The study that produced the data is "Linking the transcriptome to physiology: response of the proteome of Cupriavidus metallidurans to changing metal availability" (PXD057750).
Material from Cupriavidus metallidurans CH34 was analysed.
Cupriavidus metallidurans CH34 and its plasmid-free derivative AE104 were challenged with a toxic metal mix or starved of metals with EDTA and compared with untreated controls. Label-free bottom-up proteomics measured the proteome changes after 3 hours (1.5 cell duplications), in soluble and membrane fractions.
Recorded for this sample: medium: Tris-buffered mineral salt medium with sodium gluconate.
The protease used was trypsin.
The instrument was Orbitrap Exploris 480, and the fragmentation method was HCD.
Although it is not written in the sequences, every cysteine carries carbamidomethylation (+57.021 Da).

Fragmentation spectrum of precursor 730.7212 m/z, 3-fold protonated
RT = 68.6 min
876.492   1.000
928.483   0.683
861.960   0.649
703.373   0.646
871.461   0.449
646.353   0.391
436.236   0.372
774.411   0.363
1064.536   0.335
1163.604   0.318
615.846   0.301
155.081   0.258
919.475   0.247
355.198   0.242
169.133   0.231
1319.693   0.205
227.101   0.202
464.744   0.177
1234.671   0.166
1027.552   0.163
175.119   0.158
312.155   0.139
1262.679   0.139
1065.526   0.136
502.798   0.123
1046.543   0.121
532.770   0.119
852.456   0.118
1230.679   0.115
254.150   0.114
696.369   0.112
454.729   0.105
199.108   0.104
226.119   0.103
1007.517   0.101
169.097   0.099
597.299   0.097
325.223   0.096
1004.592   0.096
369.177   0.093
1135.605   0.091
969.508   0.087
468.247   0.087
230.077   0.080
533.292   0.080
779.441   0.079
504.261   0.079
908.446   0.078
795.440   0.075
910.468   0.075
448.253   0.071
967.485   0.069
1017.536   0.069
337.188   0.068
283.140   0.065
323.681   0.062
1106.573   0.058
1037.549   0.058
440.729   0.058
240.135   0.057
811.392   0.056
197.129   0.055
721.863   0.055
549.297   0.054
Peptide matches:
1) VGPVDPVRDEVVGPAGPTTATR (confidence 0.99)
Monoisotopic mass: 2189.1440 Da
Precursor mass error: -1.0 ppm
Share of listed intensity explained: 67%
Bonds covered: 14 of 21
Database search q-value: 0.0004
From protein: Fumarate hydratase class I (fumA, Q1LL24)
Protein positions: 390-411
Organism: Cupriavidus metallidurans
Observed mass: 2189.142 Da
Peptide ends: one end was not made by the enzyme
Stretches of unproven order: V1-G2, P6-E10, T19-T21
Interpreted peaks: internal-GP = 155.08, internal-PA = 169.10, internal-PV-CO = 169.13, y1 = 175.12, internal-PV = 197.13, internal-PT = 199.11, internal-GPA = 226.12, b3 = 254.15, internal-GPAG = 283.14, internal-PVD = 312.16, y6 2+ = 323.68, internal-GPVD = 369.18, y9 2+ = 436.24, y4 = 448.25, y10 2+ = 464.74, b5 = 468.25, b10 2+ = 532.77, y5 = 549.30, internal-PVRDE = 597.30, y6 = 646.35, internal-PVRDEV = 696.37, y7 = 703.37, y8 = 774.41, y17 2+ = 861.96, y9 = 871.46, y10-H2O = 910.47, y18 2+ = 919.48, y10 = 928.48, y20 2+ = 1017.54, y11 = 1027.55, b10 = 1064.54, a11 = 1135.61, b11 = 1163.60, a12 = 1234.67, b12 = 1262.68, b13 = 1319.69